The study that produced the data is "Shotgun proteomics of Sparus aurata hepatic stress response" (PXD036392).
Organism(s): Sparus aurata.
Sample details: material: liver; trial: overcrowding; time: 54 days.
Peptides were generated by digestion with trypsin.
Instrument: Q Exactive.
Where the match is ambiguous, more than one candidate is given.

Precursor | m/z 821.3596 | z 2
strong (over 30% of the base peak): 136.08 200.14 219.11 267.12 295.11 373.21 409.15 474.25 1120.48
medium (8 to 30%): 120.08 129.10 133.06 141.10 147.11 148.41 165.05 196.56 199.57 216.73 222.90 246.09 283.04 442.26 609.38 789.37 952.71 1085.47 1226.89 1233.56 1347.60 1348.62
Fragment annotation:
ion	m/z
y_1 +K	147.11
y_3 +PE	373.21
y_4 +T	474.25
y_6 +WE	789.37
y_9 +SDE	1120.48
y_10 +I	1233.56
y_11 +N	1347.60
b_2 +YM	295.11
b_3 +N	409.15
y_1-H2O	129.10
a_2	267.12
MN internal	246.09
immonium Y	136.08
Interpretation: YMNISDEWETPEK, 99%
Theoretical neutral mass: 1640.7028 Da | Intensity explained: 59% | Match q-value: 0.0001 | Neutral mass: 1640.705 Da | Residues the ladder does not order: Y1-M2, S5-E7, W8-E9, P11-E12